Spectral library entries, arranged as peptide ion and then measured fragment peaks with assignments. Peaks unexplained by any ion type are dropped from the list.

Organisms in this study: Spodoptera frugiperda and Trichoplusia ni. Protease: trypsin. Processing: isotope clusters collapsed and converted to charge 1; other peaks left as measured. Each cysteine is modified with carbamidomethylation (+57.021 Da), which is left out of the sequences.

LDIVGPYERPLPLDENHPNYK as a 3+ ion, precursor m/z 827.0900
[110.072, 29%] [immonium H]  [129.103, 14%] [y1-H2O]  [136.076, 17%] [immonium Y]  [147.113, 14%] [y1]  [155.082, 7%] [int(GP)]  [201.124, 25%] [a2]  [212.103, 17%] [int(PN)]  [229.118, 51%] [b2]
[310.176, 16%] [y2]  [342.203, 40%] [b3]  [375.166, 11%] [int(PNY)]  [385.209, 9%] [int(DIVG)]  [521.272, 80%] [y4]  [901.415, 12%] [y7]  [982.984, 7%] [y16-NH3++]  [1226.581, 12%] [y10]
[1436.716, 8%] [y12]  [1981.977, 31%] [y16]  [2021.982, 28%] [y17-NH3]  [2038.997, 100%] [y17]  [2121.046, 10%] [y18-NH3]  [2138.067, 42%] [y18]  [2366.182, 9%] [y20]
Match probability: 0.99